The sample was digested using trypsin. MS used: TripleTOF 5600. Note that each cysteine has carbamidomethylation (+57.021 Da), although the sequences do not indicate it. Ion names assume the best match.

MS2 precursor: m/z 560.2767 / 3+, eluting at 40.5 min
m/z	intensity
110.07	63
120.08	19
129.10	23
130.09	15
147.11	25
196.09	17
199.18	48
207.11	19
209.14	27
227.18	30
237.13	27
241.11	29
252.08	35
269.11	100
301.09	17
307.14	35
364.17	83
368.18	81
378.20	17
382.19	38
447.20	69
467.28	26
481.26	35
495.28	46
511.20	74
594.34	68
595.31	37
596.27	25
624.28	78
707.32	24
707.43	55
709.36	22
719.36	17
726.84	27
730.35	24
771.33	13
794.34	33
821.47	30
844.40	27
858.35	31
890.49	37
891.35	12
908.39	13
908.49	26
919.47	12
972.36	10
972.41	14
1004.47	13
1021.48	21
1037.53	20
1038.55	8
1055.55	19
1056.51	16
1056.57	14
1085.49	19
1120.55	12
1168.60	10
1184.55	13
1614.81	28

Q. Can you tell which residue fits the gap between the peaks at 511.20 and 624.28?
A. The observed gap, 113.08, agrees with the residue mass of leucine or isoleucine (L/I), 113.08.

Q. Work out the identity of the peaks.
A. y1 = 147.11; y2 = 307.14; y3 = 364.17; y4 = 511.20; y5 = 624.28; y6 = 771.33; y7 = 858.35; y8 = 972.41; y9 = 1085.49; y10 = 1184.55; y12^2+ = 726.84; b2 = 227.18; b4 = 495.28; b5 = 594.34; b6 = 707.43; b7 = 821.47; b8 = 908.49; b9 = 1055.55; b10 = 1168.60; y1-H2O = 129.10; y1-NH3 = 130.09; y4-CH4SO = 447.20; y6-CH4SO = 707.32; y9-CH4SO = 1021.48; y10-CH4SO = 1120.55; b8-H2O = 890.49; b9-H2O = 1037.53; a2 = 199.18; a4 = 467.28; int(MH-CO) = 241.11; int(MH) = 269.11; int(MHV) = 368.18; int(IMH) = 382.19; int(IMHV) = 481.26; Imm-H = 110.07

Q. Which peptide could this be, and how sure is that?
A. LIMHVINSM[+15.9949]LM[+15.9949]GCK - 0.99

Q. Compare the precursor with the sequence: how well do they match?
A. Against the calculated m/z of 560.2764, the error is +0.5 ppm.

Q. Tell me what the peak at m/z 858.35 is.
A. Ion: y7. m/z: 858.35. Corresponds to the last 7 residues (SMLMGCK), charge 1+.

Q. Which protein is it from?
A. Enhancer of mRNA-decapping protein 4 (VCS, Q9LTT8), residues 1331 to 1344; it is shared, with other genes numbering 3.